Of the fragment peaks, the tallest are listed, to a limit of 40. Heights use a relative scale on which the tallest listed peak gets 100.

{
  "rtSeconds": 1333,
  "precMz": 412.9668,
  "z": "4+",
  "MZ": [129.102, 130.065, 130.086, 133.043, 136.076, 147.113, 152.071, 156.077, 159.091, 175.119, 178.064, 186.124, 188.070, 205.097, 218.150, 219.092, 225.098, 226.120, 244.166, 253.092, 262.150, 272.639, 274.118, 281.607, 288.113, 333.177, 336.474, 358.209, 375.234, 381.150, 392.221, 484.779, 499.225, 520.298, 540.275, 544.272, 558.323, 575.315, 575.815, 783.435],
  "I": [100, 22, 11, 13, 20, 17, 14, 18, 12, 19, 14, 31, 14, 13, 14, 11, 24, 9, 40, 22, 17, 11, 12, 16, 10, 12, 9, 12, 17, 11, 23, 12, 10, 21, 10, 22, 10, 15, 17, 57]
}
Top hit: DHQTQAGKPQSLNPK
Posterior probability: 99%
Modifications: none | Elemental formula: C69H113N23O24 | Calculated mass: 1647.8329 Da | Matched intensity: 51% | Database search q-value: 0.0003 | Organism: Homo sapiens | Termini: one end was not made by the enzyme
Fragment assignments: y1-H2O (129.102); y7 (783.435); y2 (244.166); a2 (225.098); y7^2+ (392.221); b2 (253.092); y10^2+ (520.298); y1 (147.113); y11-NH3^2+ (575.815); y9^2+ (484.779); y3 (358.209); b3 (381.150); y1-NH3 (130.086); y5 (558.323); int. PQSLN (540.275)

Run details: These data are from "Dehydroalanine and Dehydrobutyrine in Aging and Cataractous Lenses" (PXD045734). The sample comes from Homo sapiens. Recorded for this sample: material: lens fiber cells; extract: urea-insoluble fraction; lens region: cortex. Peptides were produced with trypsin as the protease. Instrument: Q Exactive; fragmentation: HCD.